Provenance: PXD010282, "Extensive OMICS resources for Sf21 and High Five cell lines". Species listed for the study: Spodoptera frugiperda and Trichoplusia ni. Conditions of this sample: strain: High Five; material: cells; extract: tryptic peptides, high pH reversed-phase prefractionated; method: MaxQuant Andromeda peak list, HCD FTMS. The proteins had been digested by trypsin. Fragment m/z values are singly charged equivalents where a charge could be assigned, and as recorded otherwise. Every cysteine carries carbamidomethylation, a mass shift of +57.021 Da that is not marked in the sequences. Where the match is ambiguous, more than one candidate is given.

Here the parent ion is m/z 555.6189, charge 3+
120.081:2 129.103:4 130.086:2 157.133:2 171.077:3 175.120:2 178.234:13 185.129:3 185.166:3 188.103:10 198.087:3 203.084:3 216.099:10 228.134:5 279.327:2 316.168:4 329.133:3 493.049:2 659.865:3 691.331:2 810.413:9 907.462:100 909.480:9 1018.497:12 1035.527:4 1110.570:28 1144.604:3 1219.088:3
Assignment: NTMAIVQPGAESYRK
Match confidence: good
Molecular formula: C71H117N21O23S | Theoretical neutral mass: 1663.8352 Da | Bonds covered: 5 of 14 | Protein's organism: Trichoplusia ni | Observed mass: 1663.835 Da
What each peak is: y7 at 810.413, y8 +P at 907.462, y9 +Q at 1035.527, y12(2+) +AIV at 659.865, b2 +NT at 216.099, y1-H2O at 129.103, y1-NH3 at 130.086, y9-NH3 at 1018.497, b2-H2O at 198.087, b3-H2O at 329.133, a2 at 188.103, int. AI-CO at 157.133, int. AI at 185.129, int. MA at 203.084, int. VQ at 228.134, int. MAI at 316.168